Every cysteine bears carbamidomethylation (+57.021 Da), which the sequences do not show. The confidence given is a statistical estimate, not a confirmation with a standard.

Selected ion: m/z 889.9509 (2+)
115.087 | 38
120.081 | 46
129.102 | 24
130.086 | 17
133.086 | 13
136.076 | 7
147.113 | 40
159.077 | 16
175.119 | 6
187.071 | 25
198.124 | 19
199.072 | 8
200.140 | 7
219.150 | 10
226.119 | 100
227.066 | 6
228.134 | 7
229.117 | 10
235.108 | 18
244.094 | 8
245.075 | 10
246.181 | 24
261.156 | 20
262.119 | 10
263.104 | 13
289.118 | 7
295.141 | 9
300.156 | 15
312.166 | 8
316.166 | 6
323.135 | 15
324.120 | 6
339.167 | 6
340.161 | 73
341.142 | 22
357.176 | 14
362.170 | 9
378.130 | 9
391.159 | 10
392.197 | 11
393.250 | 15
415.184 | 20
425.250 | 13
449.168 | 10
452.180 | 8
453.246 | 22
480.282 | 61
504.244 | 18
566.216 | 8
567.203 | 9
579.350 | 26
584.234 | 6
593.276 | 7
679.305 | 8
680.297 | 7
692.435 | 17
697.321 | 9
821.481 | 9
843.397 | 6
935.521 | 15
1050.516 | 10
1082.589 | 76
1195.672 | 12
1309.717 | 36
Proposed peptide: EDPQNIFNELVSFVK
Estimated probability: 99%
Chemical formula: C81H123N19O26 | Calculated mass: 1777.8887 Da | Backbone bonds with an ion: 12 of 14 | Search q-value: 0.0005 | Neutral mass: 1777.887 Da
Matched peaks: internal-PQ = 226.119 | y9 = 1082.589 | internal-PQN = 340.161 | y4 = 480.282 | Imm-F = 120.081 | y1 = 147.113 | y11 = 1309.717 | y5 = 579.350 | y1-H2O = 129.102 | y2 = 246.181 | internal-PQNI = 453.246 | internal-PQ-CO = 198.124 | internal-IFNE = 504.244 | internal-SF = 235.108 | y1-NH3 = 130.086 | y6 = 692.435 | y3 = 393.250 | y8 = 935.521 | internal-NEL = 357.176 | y10 = 1195.672 | internal-FNE = 391.159 | internal-FN = 262.119 | b2 = 245.075 | y7 = 821.481 | b6 = 697.321 | b5-NH3 = 567.203 | b6-H2O = 679.305 | b4-H2O = 452.180 | b5-H2O = 566.216 | internal-NE = 244.094 | internal-NI-CO = 200.140 | internal-NI = 228.134 | internal-NEL-H2O = 339.167 | b3-H2O = 324.120 | b5 = 584.234 | b2-H2O = 227.066

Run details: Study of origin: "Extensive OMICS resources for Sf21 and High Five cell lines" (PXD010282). The study covers Spodoptera frugiperda and Trichoplusia ni. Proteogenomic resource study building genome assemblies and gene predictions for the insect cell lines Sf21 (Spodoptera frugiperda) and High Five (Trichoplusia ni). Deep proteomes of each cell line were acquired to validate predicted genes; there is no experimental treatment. The protease here was trypsin. The software merged each recognised isotope cluster into one peak at charge 1.